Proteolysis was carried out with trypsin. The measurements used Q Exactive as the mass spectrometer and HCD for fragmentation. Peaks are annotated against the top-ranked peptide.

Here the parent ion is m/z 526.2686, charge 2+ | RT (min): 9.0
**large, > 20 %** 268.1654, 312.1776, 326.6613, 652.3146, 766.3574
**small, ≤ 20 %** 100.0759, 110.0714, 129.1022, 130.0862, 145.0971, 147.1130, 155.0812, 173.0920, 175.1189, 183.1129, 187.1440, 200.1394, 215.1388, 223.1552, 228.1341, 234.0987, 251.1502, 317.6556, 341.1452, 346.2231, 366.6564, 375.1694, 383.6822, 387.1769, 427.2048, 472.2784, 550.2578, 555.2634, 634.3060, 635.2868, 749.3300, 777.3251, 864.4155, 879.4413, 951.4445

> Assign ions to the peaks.
175.12	y1 +R
312.18	y2 +H
427.20	y3 +D
555.26	y4 +Q
652.31	y5 +P
326.66	y5++
766.36	y6 +N
383.68	y6++
879.44	y7 +I
173.09	b2 +AT
634.31	y5-H2O
635.29	y5-NH3
317.66	y5-H2O++
749.33	y6-NH3
375.17	y6-NH3++
155.08	b2-H2O
268.17	b3-H2O
145.10	a2
187.14	internal-TI-CO
200.14	internal-IN-CO
215.14	internal-TI
228.13	internal-IN
341.15	internal-PQD
110.07	H immonium

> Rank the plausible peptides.
ATINPQDHR
How sure: 0.99

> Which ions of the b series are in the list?
b2.

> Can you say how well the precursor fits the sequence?
The computed m/z is 526.2676; the error is therefore +1.9 ppm.

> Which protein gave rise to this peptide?
AMP deaminase 3 (AMPD3, Q01432), residues 503 to 511.

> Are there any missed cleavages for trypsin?
Missed sites: 0.